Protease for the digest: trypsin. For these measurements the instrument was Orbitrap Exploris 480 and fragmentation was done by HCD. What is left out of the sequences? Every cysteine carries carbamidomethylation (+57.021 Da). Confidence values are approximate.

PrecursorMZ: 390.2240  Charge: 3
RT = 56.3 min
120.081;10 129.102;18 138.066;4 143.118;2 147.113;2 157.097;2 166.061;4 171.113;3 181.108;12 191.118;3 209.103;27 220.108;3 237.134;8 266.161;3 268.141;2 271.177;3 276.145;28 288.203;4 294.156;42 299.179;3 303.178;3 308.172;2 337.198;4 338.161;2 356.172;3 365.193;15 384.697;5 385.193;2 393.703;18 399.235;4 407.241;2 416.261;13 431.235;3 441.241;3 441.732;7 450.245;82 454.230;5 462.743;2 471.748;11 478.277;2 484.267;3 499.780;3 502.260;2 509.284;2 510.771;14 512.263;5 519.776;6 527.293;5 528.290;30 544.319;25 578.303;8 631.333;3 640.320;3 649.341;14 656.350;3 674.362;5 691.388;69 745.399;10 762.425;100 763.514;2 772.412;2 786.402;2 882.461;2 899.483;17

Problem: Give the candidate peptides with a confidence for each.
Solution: IGVHAFQQRL
Posterior probability: 99%

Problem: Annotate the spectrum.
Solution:
| m/z | ion |
|---|---|
| 762.425 | y6 |
| 450.245 | y7++ |
| 691.388 | y5 |
| 294.156 | GVH internal |
| 528.290 | y9++ |
| 209.103 | HA internal |
| 544.319 | y4 |
| 129.102 | GV-CO internal |
| 899.483 | y7 |
| 365.193 | GVHA internal |
| 510.771 | b9-NH3++ |
| 416.261 | y3 |
| 181.108 | HA-CO internal |
| 120.081 | immonium F |
| 745.399 | y6-NH3 |
| 237.134 | VH internal |
| 441.732 | y7-NH3++ |
| 519.776 | y9-NH3++ |
| 674.362 | y5-NH3 |
| 527.293 | y4-NH3 |
| 288.203 | y2 |
| 399.235 | y3-NH3 |
| 271.177 | y2-NH3 |
| 499.780 | y8++ |
| 356.172 | HAF internal |
| 171.113 | b2 |
| 308.172 | VHA internal |
| 407.241 | b4 |
| 478.277 | b5 |
| 882.461 | y7-NH3 |
| 143.118 | a2 |
| 157.097 | GV internal |

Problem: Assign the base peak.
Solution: Peak at m/z 762.425, assigned y6: the last 6 residues (AFQQRL), charge 1+.